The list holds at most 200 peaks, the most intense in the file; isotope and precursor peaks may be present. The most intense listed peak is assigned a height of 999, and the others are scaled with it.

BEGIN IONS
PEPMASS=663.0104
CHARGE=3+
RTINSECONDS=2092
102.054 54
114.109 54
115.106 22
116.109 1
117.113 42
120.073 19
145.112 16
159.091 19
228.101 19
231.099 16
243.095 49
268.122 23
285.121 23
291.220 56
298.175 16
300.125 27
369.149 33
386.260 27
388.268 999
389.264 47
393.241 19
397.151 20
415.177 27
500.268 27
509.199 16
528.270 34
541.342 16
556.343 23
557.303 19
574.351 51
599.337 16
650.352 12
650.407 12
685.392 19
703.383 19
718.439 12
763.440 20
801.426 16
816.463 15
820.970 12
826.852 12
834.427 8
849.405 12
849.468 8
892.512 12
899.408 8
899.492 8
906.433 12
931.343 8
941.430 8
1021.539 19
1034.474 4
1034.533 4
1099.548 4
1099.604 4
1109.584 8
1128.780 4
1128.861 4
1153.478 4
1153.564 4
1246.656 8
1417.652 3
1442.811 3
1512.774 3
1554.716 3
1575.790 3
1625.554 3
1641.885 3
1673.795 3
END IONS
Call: (ac)-AEGSASVPSTELLEWPK(itraq4)
Probability correct: 0.90
Modified residues: acetylation on the N-terminus and an iTRAQ 4-plex tag on K17
Formula: C86[13C]3H139N20[15N]O30
Error: +1.3 ppm
Share of listed intensity explained: 67%
Cleavages seen: 8 of 16
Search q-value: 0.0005
Source protein: Lactoylglutathione lyase (COLO4_31789, A0A1R3H3J9)
Position in protein: 2-18
Protein's organism: Corchorus olitorius
Peak identities: 388.268 -> y2 | 291.220 -> y1 | 102.054 -> imm. E | 114.109 -> reporter ion | 574.351 -> y3 | 243.095 -> b2 | 117.113 -> reporter ion | 415.177 -> int. PSTE | 115.106 -> reporter ion | 159.091 -> imm. W | 685.392 -> y4-H2O | 703.383 -> y4 | 816.463 -> y5 | 1246.656 -> y9 | 1442.811 -> y11 | 1512.774 -> y12-NH3 | 116.109 -> reporter ion

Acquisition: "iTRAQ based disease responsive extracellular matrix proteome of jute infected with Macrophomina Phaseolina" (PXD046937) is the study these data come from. Species of origin: Corchorus olitorius. The study asks how the extracellular matrix (cell wall) proteome of jute seedlings changes over time after infection with the stem rot fungus Macrophomina phaseolina. An uninfected control and samples taken at 24, 48 and 96 hours post infection were labelled with iTRAQ 4-plex, pooled, split by SCX into eight fractions and analysed by LC-MS/MS, with four biological replicates described. Conditions of this sample: run type: fraction series; material: seedling extracellular matrix; extract: CaCl2-extracted cell wall proteins; itraq mix: uninfected control (114), Macrophomina phaseolina infected 24 h (115), 48 h (116), 96 h (117); fraction: SCX fraction 3. For digestion, trypsin was used. Instrument = TripleTOF 6600.